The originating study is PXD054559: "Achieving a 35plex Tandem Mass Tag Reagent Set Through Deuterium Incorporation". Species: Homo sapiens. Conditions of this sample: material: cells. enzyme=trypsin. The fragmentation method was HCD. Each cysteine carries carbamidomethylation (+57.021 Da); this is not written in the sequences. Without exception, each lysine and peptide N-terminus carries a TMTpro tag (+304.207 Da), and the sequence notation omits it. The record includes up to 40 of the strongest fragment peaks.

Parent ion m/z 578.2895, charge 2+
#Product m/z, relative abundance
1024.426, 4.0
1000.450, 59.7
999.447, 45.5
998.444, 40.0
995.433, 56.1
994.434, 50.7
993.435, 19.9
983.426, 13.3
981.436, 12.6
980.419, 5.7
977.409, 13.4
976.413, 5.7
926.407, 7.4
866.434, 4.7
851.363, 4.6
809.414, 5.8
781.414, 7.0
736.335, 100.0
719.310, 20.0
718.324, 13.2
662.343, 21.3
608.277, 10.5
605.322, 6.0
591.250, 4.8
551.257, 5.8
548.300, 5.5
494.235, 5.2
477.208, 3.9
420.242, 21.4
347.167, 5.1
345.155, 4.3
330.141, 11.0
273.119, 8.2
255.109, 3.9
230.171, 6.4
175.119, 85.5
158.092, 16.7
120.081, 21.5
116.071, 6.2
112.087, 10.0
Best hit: DQGGFGDR - very high
Modified residues: only the fixed ones
Elemental formula: C42[13C]7H75N13[15N]2O17
Calculated monoisotopic mass: 1154.5641 Da
Bond coverage: 7 of 7
From protein: Far upstream element-binding protein 2 (KHSRP, Q92945)
Residues: 307-314
Assigned peaks:
mz,ion
175.119,y1
347.167,y3
494.235,y4
551.257,y5
608.277,y6
736.335,y7
420.242,b1
548.300,b2
605.322,b3
662.343,b4
809.414,b5
866.434,b6
158.092,y1-NH3
273.119,y2-NH3
330.141,y3-NH3
477.208,y4-NH3
591.250,y6-NH3
718.324,y7-H2O
719.310,y7-NH3
781.414,a5
112.087,immonium R-NH3
120.081,immonium F